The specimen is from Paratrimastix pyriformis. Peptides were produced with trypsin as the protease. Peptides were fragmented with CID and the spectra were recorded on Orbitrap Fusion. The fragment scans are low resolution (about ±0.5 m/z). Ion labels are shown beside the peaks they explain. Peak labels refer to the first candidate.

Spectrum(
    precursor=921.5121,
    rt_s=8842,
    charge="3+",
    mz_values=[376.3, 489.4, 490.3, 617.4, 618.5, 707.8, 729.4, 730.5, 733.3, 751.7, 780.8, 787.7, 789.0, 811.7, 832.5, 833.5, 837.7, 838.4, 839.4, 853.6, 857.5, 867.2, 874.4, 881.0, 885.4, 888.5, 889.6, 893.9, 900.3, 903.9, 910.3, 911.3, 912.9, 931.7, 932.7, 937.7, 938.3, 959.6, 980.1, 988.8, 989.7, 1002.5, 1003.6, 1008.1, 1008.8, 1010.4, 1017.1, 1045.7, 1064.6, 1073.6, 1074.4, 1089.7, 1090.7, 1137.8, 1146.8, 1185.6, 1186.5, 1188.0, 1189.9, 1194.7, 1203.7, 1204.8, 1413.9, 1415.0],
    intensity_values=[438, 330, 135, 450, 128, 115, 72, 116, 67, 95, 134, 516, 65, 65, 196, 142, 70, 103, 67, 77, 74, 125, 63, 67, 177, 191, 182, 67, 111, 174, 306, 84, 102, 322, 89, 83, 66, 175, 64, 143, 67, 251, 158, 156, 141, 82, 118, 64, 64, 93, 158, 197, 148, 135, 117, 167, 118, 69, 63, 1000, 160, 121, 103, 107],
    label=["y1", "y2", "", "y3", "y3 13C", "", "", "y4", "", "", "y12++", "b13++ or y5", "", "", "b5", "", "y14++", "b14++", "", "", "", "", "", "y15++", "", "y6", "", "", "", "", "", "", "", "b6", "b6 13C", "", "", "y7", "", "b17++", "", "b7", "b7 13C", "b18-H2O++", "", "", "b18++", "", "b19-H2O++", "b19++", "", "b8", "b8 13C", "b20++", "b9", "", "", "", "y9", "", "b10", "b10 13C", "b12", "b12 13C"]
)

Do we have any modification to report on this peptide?
Yes, the peptide bears a TMT 6/10/11-plex tag on the N-terminus, carbamidomethylation on C13 and a TMT 6/10/11-plex tag on K22.

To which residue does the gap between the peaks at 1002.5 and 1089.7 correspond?
The two peaks differ by 87.2; this matches serine (S), residue mass 87.0.

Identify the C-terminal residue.
Lysine, written K.

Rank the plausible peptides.
[TMT6plex]-LFNEVVASGGPLC[Carbamidomethyl]TEATGLQLK[TMT6plex]
Confidence: 0.99

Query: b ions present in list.
b5, b6, b7, b8, b9, b10, b12, b14, b17, b18, b19 and b20.

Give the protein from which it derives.
Dilute domain-containing protein (PAPYR_2442, A0ABQ8UQE2), residues 785 to 806.